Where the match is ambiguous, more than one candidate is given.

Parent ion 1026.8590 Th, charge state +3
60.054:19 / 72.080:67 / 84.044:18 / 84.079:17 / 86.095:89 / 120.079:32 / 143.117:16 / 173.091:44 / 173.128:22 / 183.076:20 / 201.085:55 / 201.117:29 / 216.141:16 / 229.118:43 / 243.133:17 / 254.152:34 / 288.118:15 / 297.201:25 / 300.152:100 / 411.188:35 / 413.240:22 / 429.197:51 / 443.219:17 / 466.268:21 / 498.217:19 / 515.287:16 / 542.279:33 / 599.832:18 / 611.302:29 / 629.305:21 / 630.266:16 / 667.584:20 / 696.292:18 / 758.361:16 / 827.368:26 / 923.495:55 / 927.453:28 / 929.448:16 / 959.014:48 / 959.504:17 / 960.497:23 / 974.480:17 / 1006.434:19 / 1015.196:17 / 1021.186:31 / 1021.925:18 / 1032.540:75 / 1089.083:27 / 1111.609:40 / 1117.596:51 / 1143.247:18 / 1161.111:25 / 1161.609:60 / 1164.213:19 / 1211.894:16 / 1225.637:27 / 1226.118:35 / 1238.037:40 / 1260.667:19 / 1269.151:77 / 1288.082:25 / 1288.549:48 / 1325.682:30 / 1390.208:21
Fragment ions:
m/z 1111.609: y9
m/z 923.495: y15 2+
m/z 959.014: y16 2+ +A
m/z 1032.540: y17 2+ +F
m/z 1089.083: y18 2+ +I
m/z 1117.596: y19 2+ +G
m/z 1161.111: y20 2+ +S
m/z 1225.637: y21 2+ +E
m/z 1269.151: y22 2+ +S
m/z 1325.682: y23 2+ +L
m/z 1390.208: y24 2+ +E
m/z 201.085: b2 +EA
m/z 300.152: b3 +V
m/z 429.197: b4 +E
m/z 542.279: b5 +L
m/z 629.305: b6 +S
m/z 758.361: b7 +E
m/z 183.076: b2-H2O
m/z 411.188: b4-H2O
m/z 611.302: b6-H2O
m/z 827.368: b8-H2O
m/z 173.091: a2
m/z 1021.186: precursor-NH3 3+
m/z 229.118: internal VE
m/z 243.133: internal EL
m/z 413.240: internal AVEL
m/z 72.080: immonium V
m/z 84.044: immonium E-H2O
m/z 86.095: immonium L/I
m/z 120.079: immonium F
m/z 1161.609: y20 2+ iso1
Candidate sequences:
* EAVELSESGIFANQIELHPLLQQDELR (good)
Formula: C135H216N36O46
Calculated monoisotopic mass: 3077.5669 Da
Precursor error: -3.8 ppm
Intensity explained: 64%
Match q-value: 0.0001
Measured neutral mass: 3077.555 Da

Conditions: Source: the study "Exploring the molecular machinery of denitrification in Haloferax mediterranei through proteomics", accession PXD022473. Biological source: Haloferax mediterranei ATCC 33500. Membrane pellet solubilised with Triton X-100, enriched by DEAE-Sepharose then Q-Sepharose; TCA precipitation, reduction, alkylation, trypsin in-solution digestion, C18 desalting; Agilent 1290 LC with AdvanceBio peptide mapping column, 6550 QTOF, positive ESI, Auto MS/MS top 20. Sample conditions: strain: R-4 (ATCC 33500); material: membrane fraction (detergent micelles); genotype: wild type; treatment: anaerobic with 50 mM nitrate (denitrifying); time: 6 days anaerobic incubation; medium: 20% salt water with 0.5% yeast extract; extract: Triton X-100 solubilised membrane proteins; method: reversed-phase peptide LC, positive ESI QTOF, Auto MS/MS. The protein sample was treated with trypsin for digestion. The experiment used CID for fragmentation.